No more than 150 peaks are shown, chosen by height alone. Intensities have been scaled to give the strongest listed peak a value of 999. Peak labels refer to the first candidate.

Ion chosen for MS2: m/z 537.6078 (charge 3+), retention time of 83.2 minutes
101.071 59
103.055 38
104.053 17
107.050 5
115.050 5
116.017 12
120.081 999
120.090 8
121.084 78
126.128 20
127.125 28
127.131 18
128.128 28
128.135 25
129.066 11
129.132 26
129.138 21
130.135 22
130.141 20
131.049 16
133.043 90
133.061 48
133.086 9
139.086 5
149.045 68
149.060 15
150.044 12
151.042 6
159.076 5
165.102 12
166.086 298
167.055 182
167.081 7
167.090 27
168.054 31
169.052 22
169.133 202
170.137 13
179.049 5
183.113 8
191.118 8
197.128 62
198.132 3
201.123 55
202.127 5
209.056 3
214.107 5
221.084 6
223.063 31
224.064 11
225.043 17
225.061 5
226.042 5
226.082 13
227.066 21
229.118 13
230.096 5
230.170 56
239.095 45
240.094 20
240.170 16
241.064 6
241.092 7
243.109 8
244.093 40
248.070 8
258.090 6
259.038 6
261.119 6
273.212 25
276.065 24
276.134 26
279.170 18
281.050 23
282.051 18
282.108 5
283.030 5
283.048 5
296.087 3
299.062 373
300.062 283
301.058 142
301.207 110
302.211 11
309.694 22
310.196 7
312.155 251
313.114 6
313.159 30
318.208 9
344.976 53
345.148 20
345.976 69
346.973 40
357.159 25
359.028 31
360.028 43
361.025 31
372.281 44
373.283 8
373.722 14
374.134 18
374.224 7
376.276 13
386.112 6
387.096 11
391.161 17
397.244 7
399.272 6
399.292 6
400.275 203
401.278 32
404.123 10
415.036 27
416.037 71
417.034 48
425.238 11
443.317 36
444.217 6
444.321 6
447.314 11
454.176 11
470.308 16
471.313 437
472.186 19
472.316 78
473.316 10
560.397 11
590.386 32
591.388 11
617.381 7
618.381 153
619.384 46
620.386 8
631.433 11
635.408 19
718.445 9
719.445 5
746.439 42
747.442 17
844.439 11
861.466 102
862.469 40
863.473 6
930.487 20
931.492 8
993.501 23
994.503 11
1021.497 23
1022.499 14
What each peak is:
166.086	y1+ +F
279.170	y2+ +L
301.207	b1+ +[TMT6plex]-A
400.275	b2+ +V
471.313	b3+ +A
618.381	b4+ +F
746.439	b5+ +Q
861.466	b6+ +D
1021.497	b7+ +C[Carbamidomethyl]
844.439	b6-NH3+
273.212	a1+
372.281	a2+
443.317	a3+
590.386	a4+
718.445	a5+
993.501	a7+
169.133	int PV-CO
197.128	int PV
201.123	int DL-CO
229.118	int DL
230.096	int C[Carbamidomethyl]P-CO
244.093	int QD
248.070	int DC[Carbamidomethyl]-CO
258.090	int C[Carbamidomethyl]P
276.065	int DC[Carbamidomethyl]
276.134	int FQ
312.155	int PVD
357.159	int C[Carbamidomethyl]PV
391.161	int FQD
404.123	int QDC[Carbamidomethyl]
425.238	int PVDL
472.186	int DC[Carbamidomethyl]PV
101.071	imm Q
120.081	imm F
133.043	imm C(cam)
230.170	tag ion
126.128	reporter ion
127.125	reporter ion
127.131	reporter ion
128.128	reporter ion
128.135	reporter ion
129.132	reporter ion
129.138	reporter ion
130.135	reporter ion
130.141	reporter ion
121.084	imm F isotope
167.090	y1+ isotope
170.137	int PV-CO isotope
198.132	int PV isotope
202.127	int DL-CO isotope
302.211	b1+ isotope
313.159	int PVD isotope
373.283	a2+ isotope
401.278	b2+ isotope
444.321	a3+ isotope
472.316	b3+ isotope
473.316	b3+ 2nd isotope
591.388	a4+ isotope
619.384	b4+ isotope
620.386	b4+ 2nd isotope
719.445	a5+ isotope
747.442	b5+ isotope
862.469	b6+ isotope
863.473	b6+ 2nd isotope
994.503	a7+ isotope
1022.499	b7+ isotope
What it could be:
1. [TMT6plex]-AVAFQDC[Carbamidomethyl]PVDLF, confident
Formula: C71[13C]4H112N15[15N]O21S | Monoisotopic mass: 1609.8013 Da | Mass error: +0.2 ppm | Bonds covered: 9 of 11 | Source protein: Collagen alpha-1(VI) chain (COL6A1, P12109) | Protein positions: 28-39 | Species: Homo sapiens | Measured neutral mass: 1609.802 Da | Specificity: one end was not made by the enzyme

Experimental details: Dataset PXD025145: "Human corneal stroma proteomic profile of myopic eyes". Organism: Homo sapiens. Cross-sectional case-control study comparing the corneal stroma proteome of eyes with low versus high myopia, using lenticules removed during small incision lenticule extraction surgery. Nine eyes per group were pooled into three mixtures per group, labelled with TMT and analysed together in one multiplex split into fractions; key proteins were validated by PRM. Recorded for this sample: run type: fraction series; material: corneal stroma tissue (surgical lenticule); clinical group: myopia; tmt channels: low myopia (3 pools) and high myopia (3 pools); fraction: fraction 5. Protease: trypsin. Acquisition details: instrument Q Exactive, fragmentation HCD.